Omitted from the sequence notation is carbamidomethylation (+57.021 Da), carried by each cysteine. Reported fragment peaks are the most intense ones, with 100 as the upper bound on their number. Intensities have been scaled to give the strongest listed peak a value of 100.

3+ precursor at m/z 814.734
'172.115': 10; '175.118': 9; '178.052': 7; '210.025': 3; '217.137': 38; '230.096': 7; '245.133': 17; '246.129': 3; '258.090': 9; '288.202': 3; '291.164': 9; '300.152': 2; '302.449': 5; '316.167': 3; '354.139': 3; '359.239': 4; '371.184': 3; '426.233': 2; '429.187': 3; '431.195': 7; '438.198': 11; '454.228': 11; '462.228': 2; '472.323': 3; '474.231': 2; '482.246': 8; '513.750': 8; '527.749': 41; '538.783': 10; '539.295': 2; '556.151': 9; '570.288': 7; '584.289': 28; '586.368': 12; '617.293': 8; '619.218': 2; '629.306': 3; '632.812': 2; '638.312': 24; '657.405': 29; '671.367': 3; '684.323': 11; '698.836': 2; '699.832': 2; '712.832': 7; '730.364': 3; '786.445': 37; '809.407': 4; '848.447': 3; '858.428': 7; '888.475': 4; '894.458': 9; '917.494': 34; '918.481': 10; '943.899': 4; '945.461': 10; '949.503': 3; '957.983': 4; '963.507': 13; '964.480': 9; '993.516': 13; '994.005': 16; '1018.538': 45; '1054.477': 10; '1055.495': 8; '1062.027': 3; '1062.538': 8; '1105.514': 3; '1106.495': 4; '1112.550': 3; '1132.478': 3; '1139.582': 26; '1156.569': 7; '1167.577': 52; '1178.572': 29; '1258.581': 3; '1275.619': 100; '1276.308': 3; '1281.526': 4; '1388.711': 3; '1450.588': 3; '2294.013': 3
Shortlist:
1. MSTHARPICLPCTMEANLALR [99%]
Molecular formula: C101H172N32O30S4
Monoisotopic mass: 2441.1800 Da
Cleavages seen: 18 of 20
From protein: Complement C2 (C2, P06681)
Residues: 573-593
Protein's organism: Homo sapiens
Stretches of unproven order: M1-S2, P7-I8
Fragment assignments:
m/z 175.118: y1
m/z 230.096: int(PC-CO)
m/z 258.090: int(PC)
m/z 288.202: y2
m/z 359.239: y3
m/z 472.323: y4
m/z 527.749: b9++
m/z 584.289: b10++
m/z 586.368: y5
m/z 619.218: int(PCTME)
m/z 629.306: y11-H2O++
m/z 632.812: b11++
m/z 638.312: y11++
m/z 657.405: y6
m/z 684.323: b6
m/z 712.832: b12++
m/z 786.445: y7
m/z 894.458: b8
m/z 917.494: y8
m/z 957.983: y16++
m/z 993.516: y17++
m/z 1018.538: y9
m/z 1054.477: b9
m/z 1062.027: y18++
m/z 1112.550: y19++
m/z 1139.582: a10
m/z 1167.577: b10
m/z 1178.572: y10
m/z 1258.581: y11-NH3
m/z 1275.619: y11
m/z 1388.711: y12

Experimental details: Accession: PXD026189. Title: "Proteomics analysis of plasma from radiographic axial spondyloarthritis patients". The sample was taken from Homo sapiens. The sample: material: depleted plasma; time: baseline; treatment: none (pre-treatment); clinical group: axial spondyloarthritis, responder. Digest: trypsin. Instrument of acquisition: Q Exactive HF.